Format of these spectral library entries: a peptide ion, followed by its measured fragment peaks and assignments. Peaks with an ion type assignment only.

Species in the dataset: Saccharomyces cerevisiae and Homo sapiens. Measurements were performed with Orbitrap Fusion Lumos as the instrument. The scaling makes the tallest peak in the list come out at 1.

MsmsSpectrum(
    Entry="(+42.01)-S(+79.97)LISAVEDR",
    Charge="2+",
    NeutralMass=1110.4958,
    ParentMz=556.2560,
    Mz=np.array([175.119, 201.124, 225.124, 229.118, 290.146, 338.208, 419.189, 425.240, 518.257, 589.295, 658.315, 676.326, 771.397, 789.410]),
    height=np.array([0.07, 0.02, 0.54, 0.01, 0.07, 0.08, 0.06, 0.06, 0.12, 0.20, 0.02, 1.00, 0.02, 0.28]),
    ion=["y1", "int(IS)", "b2-H3PO4", "int(VE)", "y2", "b3-H3PO4", "y3", "b4-H3PO4", "y4", "y5", "y6-H2O", "y6", "y7-H2O", "y7"]
)
P(correct): 0.99

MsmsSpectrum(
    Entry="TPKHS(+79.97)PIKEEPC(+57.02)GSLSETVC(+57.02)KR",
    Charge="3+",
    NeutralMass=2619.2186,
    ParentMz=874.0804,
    Mz=np.array([175.120, 199.108, 309.192, 327.204, 446.252, 533.285, 614.292, 648.805, 663.365, 697.334, 775.390, 776.406, 792.408, 879.439, 890.426, 992.521, 995.496, 1030.007, 1030.491, 1079.554, 1098.533, 1136.581, 1393.658]),
    height=np.array([0.47, 0.19, 0.24, 0.24, 0.20, 0.16, 0.18, 0.17, 0.17, 0.67, 0.26, 0.17, 0.22, 1.00, 0.22, 0.29, 0.26, 0.23, 0.20, 0.23, 0.32, 0.52, 0.61]),
    ion=["y1", "b2", "b3-H2O", "b3", "b4-H2O", "b5-H3PO4", "b10^2", "y11^2", "y5", "y12^2", "y6-NH3", "y6-NH3+i", "y6", "y7", "y15^2", "y8", "y17^2", "y18-H3PO4^2", "y18-H3PO4^2+i", "y9", "b9", "y10", "y12"]
)
P(correct): 0.90
Alternatives: T(+79.97)PKHSPIKEEPC(+57.02)GSLSETVC(+57.02)KR - 0.10